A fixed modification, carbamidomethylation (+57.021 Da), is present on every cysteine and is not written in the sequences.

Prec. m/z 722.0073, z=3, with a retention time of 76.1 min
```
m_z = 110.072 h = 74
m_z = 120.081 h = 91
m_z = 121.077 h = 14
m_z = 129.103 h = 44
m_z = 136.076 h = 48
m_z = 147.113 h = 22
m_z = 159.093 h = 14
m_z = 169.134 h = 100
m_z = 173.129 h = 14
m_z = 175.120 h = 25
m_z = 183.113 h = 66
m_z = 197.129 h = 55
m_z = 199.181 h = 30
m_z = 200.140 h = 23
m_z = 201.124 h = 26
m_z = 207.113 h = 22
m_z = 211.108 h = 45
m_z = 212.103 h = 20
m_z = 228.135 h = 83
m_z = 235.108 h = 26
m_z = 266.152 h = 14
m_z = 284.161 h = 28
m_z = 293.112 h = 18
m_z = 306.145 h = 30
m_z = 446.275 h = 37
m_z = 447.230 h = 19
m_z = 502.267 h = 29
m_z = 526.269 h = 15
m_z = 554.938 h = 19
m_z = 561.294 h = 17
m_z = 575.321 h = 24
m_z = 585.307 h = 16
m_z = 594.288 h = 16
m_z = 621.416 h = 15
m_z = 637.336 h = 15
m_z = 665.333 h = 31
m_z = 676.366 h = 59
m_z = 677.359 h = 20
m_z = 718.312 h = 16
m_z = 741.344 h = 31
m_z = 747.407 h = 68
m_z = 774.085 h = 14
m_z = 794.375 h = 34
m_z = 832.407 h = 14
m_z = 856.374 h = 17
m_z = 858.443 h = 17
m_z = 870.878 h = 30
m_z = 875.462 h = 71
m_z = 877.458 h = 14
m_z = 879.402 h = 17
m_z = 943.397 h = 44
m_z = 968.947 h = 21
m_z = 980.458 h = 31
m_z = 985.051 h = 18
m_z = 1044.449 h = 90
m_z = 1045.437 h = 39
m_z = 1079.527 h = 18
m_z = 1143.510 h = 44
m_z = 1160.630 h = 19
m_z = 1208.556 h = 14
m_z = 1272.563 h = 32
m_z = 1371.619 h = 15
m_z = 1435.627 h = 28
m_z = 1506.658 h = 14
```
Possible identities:
1. LNPVSFAYEVTSDFM[Oxidation]HYK 99%
Calculated mass: 2162.9983 Da
Error: +0.8 ppm
Backbone bonds with an ion: 12 of 17
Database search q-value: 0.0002
Taxon: Danio rerio
Order not fixed by the main ion series: L1-N2, P3-V4, S5-F6, F14-M15, H16-Y17
Identified fragments: Imm-F 120.08 | y8 1044.45 | b2 228.14 | Imm-H 110.07 | Imm-Y 136.08 | b2-NH3 211.11 | y9 1143.51 | y1-H2O 129.10 | y7 943.40 | y10 1272.56 | y5 741.34 | internal PVSFAY 665.33 | internal SFA 306.15 | y14²⁺ 870.88 | internal PVSFA 502.27 | internal PVS 284.16 | y11 1435.63 | a2 200.14 | y1 147.11 | y16²⁺ 968.95 | y3 447.23 | y7-CH4SO 879.40 | y6 856.37 | y11²⁺ 718.31 | y11-CH4SO 1371.62 | internal PVS-H2O 266.15 | y12 1506.66 | y10-CH4SO 1208.56

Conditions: Biological source: Danio rerio. Experimental condition: material: gastrointestinal tract. Peptides were produced with trypsin as the protease. Instrument used: Q Exactive HF. Fragmentation used: HCD.